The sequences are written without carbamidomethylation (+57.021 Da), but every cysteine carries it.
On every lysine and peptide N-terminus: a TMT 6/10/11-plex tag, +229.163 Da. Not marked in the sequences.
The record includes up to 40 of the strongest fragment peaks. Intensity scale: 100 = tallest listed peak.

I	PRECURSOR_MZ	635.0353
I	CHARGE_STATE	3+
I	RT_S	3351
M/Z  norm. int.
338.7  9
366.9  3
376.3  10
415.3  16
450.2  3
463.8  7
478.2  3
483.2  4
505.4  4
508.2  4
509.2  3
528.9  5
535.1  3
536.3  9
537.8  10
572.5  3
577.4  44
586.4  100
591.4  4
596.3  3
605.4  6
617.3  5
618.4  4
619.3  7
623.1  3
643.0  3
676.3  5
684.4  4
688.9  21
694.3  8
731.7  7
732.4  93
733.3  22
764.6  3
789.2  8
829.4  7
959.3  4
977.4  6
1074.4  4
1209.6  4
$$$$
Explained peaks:
y4-H2O^2 338.7
y1 376.3
b5^2 415.3
b6^2 463.8
y2 536.3
y7^2 537.8
y8-H2O^2 577.4
y8^2 586.4
a3 591.4
b8-H2O^2 596.3
b8^2 605.4
b3 619.3
y9^2 643.0
y4-H2O 676.3
b10^2 684.4
y4 694.3
b4 732.4
b4 M+1 733.3
b11^2 764.6
b5 829.4
y6 977.4
y7 1074.4
b8 1209.6
Putative IDs:
1. LIYLPPPWGTCK, probability 99%
Formula: C86[13C]8H145N17[15N]2O20S
Intensity explained: 82%
Backbone bonds with an ion: 7 of 11
Protein match: Acid-sensing ion channel 1 (ASIC1, P78348)
Position in protein: 280-291

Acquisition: Organism: Homo sapiens. Conditions of this sample: material: cells (streptavidin-enriched proximity-labeled proteins); genotype: doxycycline-inducible AT1R-APEX overexpression; extract: biotin-streptavidin enrichment; method: TMT multiplexed labeling, Orbitrap. Proteins were cut into peptides with trypsin. Peptides were fragmented with CID. The fragment scans are low resolution (about ±0.5 m/z).